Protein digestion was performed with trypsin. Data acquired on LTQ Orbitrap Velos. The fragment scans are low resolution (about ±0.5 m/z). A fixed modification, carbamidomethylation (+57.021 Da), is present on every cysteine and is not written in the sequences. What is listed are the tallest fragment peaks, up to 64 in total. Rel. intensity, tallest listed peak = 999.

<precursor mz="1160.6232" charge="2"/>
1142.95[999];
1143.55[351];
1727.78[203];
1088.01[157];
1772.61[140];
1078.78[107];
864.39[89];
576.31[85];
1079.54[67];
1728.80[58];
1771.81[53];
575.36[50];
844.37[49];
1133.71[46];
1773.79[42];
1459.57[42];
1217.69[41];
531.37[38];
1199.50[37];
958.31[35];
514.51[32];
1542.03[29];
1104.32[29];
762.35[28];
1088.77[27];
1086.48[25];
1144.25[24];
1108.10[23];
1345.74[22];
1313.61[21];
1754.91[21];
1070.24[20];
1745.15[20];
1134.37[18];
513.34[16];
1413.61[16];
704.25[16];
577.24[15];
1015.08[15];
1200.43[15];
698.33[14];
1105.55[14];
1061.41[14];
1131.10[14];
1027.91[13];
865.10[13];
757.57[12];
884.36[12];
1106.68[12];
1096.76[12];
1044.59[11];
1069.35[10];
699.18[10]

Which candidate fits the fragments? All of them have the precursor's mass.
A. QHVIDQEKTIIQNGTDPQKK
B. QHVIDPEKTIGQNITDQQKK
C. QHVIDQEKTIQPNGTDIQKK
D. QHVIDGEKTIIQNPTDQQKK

Best fit: D

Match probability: 99%
Labelled peaks: 531.37 is y4+ | 844.37 is y7+ | 958.31 is y8+ | 1086.48 is y9+ | 1199.50 is y10+ | 1727.78 is y15+ | 864.39 is y15++ | 575.36 is b5-H2O+ | 576.31 is b5-NH3+ | 1104.32 is b10-NH3+ | 1217.69 is b11-NH3+ | 1345.74 is b12-NH3+ | 1459.57 is b13-NH3+ | 1771.81 is b16-H2O+ | 1772.61 is b16-NH3+ | 1078.78 is b19-H2O++ or b19-NH3++ | 577.24 is b5-NH3+ M+1 | 1200.43 is y10+ M+1 | 1728.80 is y15+ M+1 | 1773.79 is b16-NH3+ M+1